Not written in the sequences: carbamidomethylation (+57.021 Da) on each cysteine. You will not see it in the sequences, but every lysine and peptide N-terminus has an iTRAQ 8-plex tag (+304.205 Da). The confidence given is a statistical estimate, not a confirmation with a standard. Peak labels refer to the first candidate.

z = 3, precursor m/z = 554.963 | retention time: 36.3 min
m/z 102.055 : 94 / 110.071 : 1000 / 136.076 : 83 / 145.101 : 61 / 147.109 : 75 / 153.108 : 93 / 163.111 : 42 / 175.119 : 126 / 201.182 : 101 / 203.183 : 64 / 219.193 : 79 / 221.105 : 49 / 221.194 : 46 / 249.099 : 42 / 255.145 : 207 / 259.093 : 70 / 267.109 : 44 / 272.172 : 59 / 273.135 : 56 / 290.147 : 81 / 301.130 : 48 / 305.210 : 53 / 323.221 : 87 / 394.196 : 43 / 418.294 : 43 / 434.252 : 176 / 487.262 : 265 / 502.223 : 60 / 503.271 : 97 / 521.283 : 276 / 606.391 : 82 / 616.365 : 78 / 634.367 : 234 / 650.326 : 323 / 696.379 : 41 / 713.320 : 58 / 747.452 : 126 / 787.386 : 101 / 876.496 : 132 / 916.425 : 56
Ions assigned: 110.071 [imm. H]; 650.326 [y6]; 521.283 [b2]; 487.262 [y5]; 634.367 [b3]; 255.145 [y2-NH3]; 434.252 [b1]; 876.496 [b5]; 747.452 [b4]; 175.119 [y1]; 787.386 [y7]; 503.271 [b2-H2O]; 102.055 [imm. E]; 136.076 [imm. Y]; 616.365 [b3-H2O]; 272.172 [y2]; 273.135 [HY-CO internal]; 916.425 [y8]; 305.210 [intact tag]; 301.130 [HY internal]; 267.109 [EH internal]; 394.196 [y7(2+)]; 249.099 [EH-H2O internal]
Peptide call: ESLLEHYGGTPR (almost certain, 99%)
Modifications: only the fixed ones
Intensity explained: 77%
Backbone bonds with an ion: 9 of 11
Observed mass: 1661.867 Da
Residues the ladder does not order: G8-T10

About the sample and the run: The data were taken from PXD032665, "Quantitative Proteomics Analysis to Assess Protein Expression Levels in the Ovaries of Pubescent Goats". Species of origin: Capra hircus. Conditions of this sample: strain: Anhui white goat; material: ovary; itraq mix: prepubertal and pubertal ovaries. Proteins were digested with trypsin. The instrument was Q Exactive HF.